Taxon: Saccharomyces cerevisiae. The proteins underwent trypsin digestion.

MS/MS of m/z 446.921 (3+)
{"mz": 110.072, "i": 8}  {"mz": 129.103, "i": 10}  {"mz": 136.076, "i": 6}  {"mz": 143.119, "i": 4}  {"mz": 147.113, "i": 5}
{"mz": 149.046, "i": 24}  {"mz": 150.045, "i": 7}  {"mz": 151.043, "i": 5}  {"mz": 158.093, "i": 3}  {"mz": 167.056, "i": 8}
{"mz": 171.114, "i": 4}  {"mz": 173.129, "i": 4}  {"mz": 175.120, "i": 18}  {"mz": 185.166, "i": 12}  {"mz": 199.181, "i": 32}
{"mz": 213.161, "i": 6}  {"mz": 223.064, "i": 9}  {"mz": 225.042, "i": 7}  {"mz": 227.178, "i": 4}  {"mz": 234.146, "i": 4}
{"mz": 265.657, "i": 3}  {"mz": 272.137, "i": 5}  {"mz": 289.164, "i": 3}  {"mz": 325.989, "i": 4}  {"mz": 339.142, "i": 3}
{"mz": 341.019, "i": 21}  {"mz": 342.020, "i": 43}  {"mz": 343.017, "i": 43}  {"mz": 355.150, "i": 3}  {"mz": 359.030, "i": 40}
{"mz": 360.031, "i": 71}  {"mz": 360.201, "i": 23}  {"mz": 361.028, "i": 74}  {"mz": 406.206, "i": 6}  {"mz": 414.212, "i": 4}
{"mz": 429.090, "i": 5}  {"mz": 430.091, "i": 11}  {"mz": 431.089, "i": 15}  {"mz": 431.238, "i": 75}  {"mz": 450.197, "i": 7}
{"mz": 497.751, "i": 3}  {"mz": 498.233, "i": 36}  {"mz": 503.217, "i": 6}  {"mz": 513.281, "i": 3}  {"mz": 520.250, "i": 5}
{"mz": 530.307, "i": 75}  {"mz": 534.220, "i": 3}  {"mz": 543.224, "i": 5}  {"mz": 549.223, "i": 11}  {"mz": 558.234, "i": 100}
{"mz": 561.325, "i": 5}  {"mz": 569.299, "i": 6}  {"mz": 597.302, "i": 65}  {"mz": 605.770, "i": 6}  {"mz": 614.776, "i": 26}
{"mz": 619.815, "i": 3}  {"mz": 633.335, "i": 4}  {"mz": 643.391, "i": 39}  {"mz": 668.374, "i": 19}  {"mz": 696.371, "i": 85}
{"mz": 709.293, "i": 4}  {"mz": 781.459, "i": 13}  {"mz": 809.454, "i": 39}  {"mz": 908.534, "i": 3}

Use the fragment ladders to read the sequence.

The precursor ion (m/z 446.921, charge 3+) has a neutral mass of 1337.741 Da.

y series, C-terminal end first, starting from the mass of water plus a proton (19.018):
y1 175.120: +156.102 = R
y2 289.164: +114.044 = N
y3 360.201: +71.037 = A
y4 431.238: +71.037 = A
y5 530.307: +99.069 = V
y6 643.391: +113.084 = L/I
From the last y ion to the intact peptide (MH+): 695.36 = a stretch that the mass alone does not identify

We read the b series from the N-terminus, starting from a proton (1.007):
b? 498.233: +497.226 = a stretch that the mass alone does not identify
b? 597.302: +99.069 = V
b? 696.371: +99.069 = V
b? 809.454: +113.083 = L/I

From these steps alone: [497.226 Da]VVLVAANR. Read L as L or I.

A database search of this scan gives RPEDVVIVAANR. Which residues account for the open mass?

497.226 = RPED (calculated 497.223)
Its calculated mass is 1337.742 Da, and the precursor gives 1337.741.

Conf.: almost certain
Labelled peaks:
m/z 158.093: y1-17
m/z 175.120: y1
m/z 265.657: y5^2
m/z 272.137: y2-17
m/z 289.164: y2
m/z 360.201: y3
m/z 414.212: y4-17
m/z 431.238: y4
m/z 498.233: b4
m/z 513.281: y5-17
m/z 530.307: y5
m/z 597.302: b5
m/z 643.391: y6
m/z 668.374: a6
m/z 696.371: b6
m/z 781.459: a7
m/z 809.454: b7